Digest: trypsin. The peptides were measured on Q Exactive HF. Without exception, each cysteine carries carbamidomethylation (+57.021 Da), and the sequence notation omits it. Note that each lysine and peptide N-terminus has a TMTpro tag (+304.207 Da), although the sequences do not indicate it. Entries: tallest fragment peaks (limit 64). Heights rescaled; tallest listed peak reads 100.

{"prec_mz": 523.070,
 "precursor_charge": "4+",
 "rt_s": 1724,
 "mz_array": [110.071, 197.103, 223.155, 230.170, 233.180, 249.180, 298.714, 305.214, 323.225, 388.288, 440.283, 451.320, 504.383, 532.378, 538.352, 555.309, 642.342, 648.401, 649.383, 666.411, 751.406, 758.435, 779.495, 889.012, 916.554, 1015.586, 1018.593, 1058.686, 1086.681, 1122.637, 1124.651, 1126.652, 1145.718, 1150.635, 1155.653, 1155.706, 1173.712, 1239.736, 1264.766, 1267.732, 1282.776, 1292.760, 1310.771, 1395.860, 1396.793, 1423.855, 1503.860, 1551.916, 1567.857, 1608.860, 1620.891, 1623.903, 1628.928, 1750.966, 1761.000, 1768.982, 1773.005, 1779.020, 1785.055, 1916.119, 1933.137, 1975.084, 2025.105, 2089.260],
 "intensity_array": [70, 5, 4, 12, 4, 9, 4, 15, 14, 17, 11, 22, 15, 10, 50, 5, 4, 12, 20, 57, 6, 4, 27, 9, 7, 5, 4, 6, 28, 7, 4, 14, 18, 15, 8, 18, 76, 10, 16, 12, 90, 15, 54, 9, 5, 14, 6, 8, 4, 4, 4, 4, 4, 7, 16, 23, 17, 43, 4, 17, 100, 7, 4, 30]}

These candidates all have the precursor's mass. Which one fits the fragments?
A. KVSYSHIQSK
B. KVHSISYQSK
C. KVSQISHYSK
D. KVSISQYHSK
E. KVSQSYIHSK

A, i.e. KVSYSHIQSK. The counts of b and y ions that match are 10 for A, 5 for B, 3 for C, 3 for D and 3 for E.

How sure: 99%
Marked peaks: 451.320 (y1), 538.352 (y2), 666.411 (y3), 779.495 (y4), 916.554 (y5), 1086.681 (b4), 1173.712 (b5), 1310.771 (b6), 1423.855 (b7), 1551.916 (b8), 648.401 (y3-H2O), 649.383 (y3-NH3), 1155.706 (b5-H2O), 1292.760 (b6-H2O), 1058.686 (a4), 1145.718 (a5), 1282.776 (a6), 1395.860 (a7), 2089.260 (precursor), 110.071 (Imm-H), 305.214 (whole tag)